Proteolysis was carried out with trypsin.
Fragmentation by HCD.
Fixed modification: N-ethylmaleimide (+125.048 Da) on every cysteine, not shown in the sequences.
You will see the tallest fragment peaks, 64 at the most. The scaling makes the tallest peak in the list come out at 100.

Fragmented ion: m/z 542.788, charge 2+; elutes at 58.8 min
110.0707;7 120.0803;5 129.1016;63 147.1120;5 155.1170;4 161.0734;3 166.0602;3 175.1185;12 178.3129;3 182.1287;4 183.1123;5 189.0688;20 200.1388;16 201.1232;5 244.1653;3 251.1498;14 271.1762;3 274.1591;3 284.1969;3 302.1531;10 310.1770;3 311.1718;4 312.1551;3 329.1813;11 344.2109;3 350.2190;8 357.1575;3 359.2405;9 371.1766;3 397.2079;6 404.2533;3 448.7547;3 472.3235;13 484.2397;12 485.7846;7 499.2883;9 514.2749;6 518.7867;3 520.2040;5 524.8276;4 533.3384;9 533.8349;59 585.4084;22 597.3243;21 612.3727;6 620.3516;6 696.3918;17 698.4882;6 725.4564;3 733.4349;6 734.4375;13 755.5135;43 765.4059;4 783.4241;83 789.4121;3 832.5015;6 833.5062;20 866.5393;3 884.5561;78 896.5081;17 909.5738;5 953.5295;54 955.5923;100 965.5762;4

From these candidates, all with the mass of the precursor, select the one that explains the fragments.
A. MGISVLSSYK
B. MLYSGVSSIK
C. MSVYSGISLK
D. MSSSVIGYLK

Select A (MGISVLSSYK). Compare the matched b and y ions: 12 for A, 3 for B, 2 for C and 2 for D.

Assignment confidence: 0.99
Peaks accounted for:
  129.10 y1-H2O
  147.11 y1
  161.07 a2
  189.07 b2
  274.16 a3
  302.15 b3
  310.18 y2
  371.18 b4-H2O
  397.21 y3
  448.75 y8^2
  484.24 y4
  597.32 y5
  696.39 y6
  765.41 y7-H2O
  783.42 y7
  896.51 y8
  953.53 y9
Another precursor seems to contribute: KAEGLLLALR/2 at m/z 542.35, with y1 175.12, b2 200.14, b3 329.18, y3 359.24, y4 472.32, b5 499.29, y5 585.41, b6 612.37, y6 698.49, b7 725.46, y7 755.51, y8 884.56, b9 909.57, y9 955.59